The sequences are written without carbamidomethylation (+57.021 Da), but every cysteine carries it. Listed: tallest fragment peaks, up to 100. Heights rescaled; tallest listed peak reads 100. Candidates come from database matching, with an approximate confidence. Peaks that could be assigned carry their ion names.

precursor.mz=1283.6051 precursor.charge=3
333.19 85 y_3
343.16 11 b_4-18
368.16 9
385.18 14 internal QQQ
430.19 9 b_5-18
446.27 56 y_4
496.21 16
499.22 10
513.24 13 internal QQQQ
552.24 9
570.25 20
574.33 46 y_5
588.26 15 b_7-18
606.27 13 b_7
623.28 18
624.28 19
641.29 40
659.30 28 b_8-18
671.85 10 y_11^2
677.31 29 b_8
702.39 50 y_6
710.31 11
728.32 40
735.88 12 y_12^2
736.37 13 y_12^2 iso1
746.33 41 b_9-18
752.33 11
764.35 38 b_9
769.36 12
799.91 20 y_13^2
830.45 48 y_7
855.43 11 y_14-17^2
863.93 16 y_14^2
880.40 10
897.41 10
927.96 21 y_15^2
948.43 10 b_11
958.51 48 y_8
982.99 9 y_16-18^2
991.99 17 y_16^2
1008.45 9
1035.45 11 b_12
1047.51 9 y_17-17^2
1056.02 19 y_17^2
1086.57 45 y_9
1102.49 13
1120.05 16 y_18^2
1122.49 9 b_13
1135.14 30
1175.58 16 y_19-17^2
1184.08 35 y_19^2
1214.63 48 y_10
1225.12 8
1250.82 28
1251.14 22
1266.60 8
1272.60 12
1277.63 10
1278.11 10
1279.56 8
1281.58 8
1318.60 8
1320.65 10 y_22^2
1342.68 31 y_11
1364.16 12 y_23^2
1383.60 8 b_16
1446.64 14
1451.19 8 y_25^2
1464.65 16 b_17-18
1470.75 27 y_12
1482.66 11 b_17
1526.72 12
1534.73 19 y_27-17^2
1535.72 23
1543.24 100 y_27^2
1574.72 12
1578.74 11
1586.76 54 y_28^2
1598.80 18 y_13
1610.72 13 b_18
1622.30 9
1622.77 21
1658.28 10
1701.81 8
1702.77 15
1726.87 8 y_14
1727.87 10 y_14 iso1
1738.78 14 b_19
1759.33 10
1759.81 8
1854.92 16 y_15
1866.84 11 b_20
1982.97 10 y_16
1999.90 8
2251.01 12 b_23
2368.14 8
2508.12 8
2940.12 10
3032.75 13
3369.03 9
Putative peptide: TASTSSAASPSSSSSSVQQQQQQQQQQQQQQQLASR
Posterior probability: 99%
Lower-ranked matches: nothing close
PTMs: none | Formula: C150H250N54O65 | Mass error: +0.5 ppm | Share of listed intensity explained: 68% | Bond coverage: 25 of 35 | Measured neutral mass: 3847.793 Da

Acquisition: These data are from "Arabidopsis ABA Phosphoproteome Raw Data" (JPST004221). Sampled organism(s): Arabidopsis thaliana. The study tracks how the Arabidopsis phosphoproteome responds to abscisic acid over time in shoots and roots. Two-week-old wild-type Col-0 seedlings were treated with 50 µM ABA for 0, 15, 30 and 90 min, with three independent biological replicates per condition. The proteins had been digested by trypsin. Fragment spectra were generated by HCD and measured on Q Exactive.